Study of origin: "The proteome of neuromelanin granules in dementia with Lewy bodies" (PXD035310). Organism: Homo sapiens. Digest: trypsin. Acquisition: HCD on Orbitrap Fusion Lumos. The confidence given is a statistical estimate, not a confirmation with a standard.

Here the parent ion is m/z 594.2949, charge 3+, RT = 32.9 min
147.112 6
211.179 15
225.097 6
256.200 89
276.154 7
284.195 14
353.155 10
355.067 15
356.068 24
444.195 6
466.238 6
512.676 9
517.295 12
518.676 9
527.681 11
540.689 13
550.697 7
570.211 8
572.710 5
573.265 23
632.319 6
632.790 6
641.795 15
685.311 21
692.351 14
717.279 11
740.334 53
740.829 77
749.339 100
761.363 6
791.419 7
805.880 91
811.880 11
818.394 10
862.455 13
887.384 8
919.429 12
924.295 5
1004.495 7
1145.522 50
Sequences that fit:
1. (cam)-LIQSHPESAEDLQEK - 0.75
2. another sequence or form - 0.25
Peak annotations:
147.112 → y1
225.097 → internal SH
256.200 → a2
276.154 → y2
284.195 → b2
353.155 → internal QSH
466.238 → internal IQSH
517.295 → y4
573.265 → y10(2+)
632.319 → y5
632.790 → b11(2+)
641.795 → y11(2+)
685.311 → y12(2+)
740.334 → y13-18(2+)
740.829 → y13-17(2+)
749.339 → y13(2+)
761.363 → y6
805.880 → y14(2+)
919.429 → y8
1145.522 → y10